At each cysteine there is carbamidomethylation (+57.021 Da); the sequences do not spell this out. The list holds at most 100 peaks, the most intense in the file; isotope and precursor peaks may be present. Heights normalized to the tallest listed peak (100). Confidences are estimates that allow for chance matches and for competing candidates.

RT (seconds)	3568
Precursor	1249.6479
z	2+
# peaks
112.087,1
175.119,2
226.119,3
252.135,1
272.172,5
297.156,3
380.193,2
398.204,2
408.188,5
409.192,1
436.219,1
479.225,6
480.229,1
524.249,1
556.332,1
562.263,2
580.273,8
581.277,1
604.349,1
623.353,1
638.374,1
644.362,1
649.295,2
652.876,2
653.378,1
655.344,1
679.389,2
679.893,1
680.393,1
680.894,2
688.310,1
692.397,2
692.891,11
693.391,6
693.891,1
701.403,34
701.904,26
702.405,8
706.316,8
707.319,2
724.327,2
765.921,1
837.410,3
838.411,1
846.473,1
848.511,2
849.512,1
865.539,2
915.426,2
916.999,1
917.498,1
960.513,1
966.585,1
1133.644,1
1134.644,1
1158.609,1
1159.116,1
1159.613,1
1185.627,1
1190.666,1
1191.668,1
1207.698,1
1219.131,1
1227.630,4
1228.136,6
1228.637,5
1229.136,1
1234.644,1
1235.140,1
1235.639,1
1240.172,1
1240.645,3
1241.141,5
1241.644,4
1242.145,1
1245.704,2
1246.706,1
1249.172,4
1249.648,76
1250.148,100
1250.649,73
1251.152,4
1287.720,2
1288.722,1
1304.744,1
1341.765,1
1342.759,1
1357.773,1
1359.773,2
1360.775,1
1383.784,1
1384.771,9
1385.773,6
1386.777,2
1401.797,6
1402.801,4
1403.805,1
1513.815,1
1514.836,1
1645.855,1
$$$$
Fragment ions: 112.087 [Imm-R-NH3], 175.119 [y1], 226.119 [int. PQ], 252.135 [a3], 272.172 [y2], 297.156 [int. APQ], 380.193 [a4], 398.204 [int. PQAT], 408.188 [b4], 409.192 [b4 13C], 436.219 [int. PPGPS], 479.225 [b5], 480.229 [b5 13C], 556.332 [y4], 562.263 [b6-H2O], 580.273 [b6], 581.277 [b6 13C], 638.374 [y5-NH3], 644.362 [y12-NH3^2+], 649.295 [b7-H2O], 652.876 [y12^2+], 653.378 [y12^2+ 13C], 692.397 [y13-H2O^2+], 692.891 [y13-NH3^2+], 693.391 [y13-NH3^2+ 13C], 693.891 [y13-NH3^2+ 13C2], 701.403 [y13^2+], 701.904 [y13^2+ 13C], 702.405 [y13^2+ 13C2], 706.316 [b8-H2O], 707.319 [b8-H2O 13C], 724.327 [b8], 765.921 [y14^2+], 837.410 [b9], 838.411 [b9 13C], 848.511 [y7-NH3], 849.512 [y7-NH3 13C], 865.539 [y7], 966.585 [y8], 1133.644 [y10-NH3], 1134.644 [y10-NH3 13C], 1158.609 [y22^2+], 1159.116 [y22^2+ 13C], 1159.613 [y22^2+ 13C2], 1190.666 [y11-NH3], 1191.668 [y11-NH3 13C], 1207.698 [y11], 1240.645 [parent-H2O^2+], 1241.141 [parent-H2O^2+ 13C], 1241.644 [parent-H2O^2+ 13C2], 1242.145 [parent-H2O^2+ 13C3], 1249.648 [parent^2+], 1250.148 [parent^2+ 13C], 1250.649 [parent^2+ 13C2], 1251.152 [parent^2+ 13C3], 1287.720 [y12-NH3], 1288.722 [y12-NH3 13C], 1304.744 [y12], 1383.784 [y13-H2O], 1384.771 [y13-NH3], 1385.773 [y13-NH3 13C], 1386.777 [y13-NH3 13C2], 1401.797 [y13], 1402.801 [y13 13C], 1403.805 [y13 13C2], 1513.815 [y14-NH3]
Matches:
1. (pyro)-QAPQATSGLMEPPGPSTPIVQRPR: 0.99
Modified residues: cyclisation to pyroglutamate on the N-terminus
Formula: C108H176N32O34S
Calculated monoisotopic mass: 2497.2747 Da
Explained intensity: 90%
Backbone bonds with an ion: 15 of 23
Protein: Synapsin-3 (SYN3, O14994)
Location: 69-92
Taxon: Homo sapiens

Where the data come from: The sample was taken from Homo sapiens. Conditions of this sample: clinical group: histologically normal; time: adult; material: frontal cortex; extract: basic reversed-phase peptide fractionation; method: basic reversed-phase fractionation, LTQ Orbitrap Elite; fraction: 09. Peptides were generated by digestion with trypsin. Note that fragmentation was by HCD.